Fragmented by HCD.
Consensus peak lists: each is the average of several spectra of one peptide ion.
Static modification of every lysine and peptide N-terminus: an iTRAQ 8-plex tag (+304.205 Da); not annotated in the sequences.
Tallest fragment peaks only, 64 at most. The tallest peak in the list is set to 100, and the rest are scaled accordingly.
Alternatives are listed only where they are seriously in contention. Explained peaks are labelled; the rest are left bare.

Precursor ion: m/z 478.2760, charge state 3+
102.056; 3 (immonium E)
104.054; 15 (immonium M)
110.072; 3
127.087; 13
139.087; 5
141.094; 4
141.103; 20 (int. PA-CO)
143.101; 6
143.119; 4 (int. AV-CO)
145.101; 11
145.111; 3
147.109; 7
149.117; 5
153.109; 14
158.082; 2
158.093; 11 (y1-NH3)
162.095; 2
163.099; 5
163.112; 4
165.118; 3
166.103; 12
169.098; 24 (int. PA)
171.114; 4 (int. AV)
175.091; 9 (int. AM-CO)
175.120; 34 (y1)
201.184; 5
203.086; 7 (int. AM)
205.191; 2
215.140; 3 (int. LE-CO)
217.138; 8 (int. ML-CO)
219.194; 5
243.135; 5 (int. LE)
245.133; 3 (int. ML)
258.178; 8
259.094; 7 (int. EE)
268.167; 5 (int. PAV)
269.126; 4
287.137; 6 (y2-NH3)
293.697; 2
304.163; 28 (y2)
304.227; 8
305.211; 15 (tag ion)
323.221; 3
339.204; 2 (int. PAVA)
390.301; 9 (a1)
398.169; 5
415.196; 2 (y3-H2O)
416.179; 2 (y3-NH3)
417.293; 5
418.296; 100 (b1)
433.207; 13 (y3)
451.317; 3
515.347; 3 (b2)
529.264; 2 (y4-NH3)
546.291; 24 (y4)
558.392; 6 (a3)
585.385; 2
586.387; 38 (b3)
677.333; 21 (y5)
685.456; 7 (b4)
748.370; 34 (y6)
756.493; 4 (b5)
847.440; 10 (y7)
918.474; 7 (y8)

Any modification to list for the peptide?
Negative.

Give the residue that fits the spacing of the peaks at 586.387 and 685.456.
The peaks are 99.069 apart, matching valine (V) with residue mass 99.068.

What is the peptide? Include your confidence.
LPAVAMLEER
Confidence in the match: confident
Other contenders: nothing close

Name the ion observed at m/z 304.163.
You are looking at y2 at m/z 304.163, which corresponds to the last 2 residues (ER), charge 1+.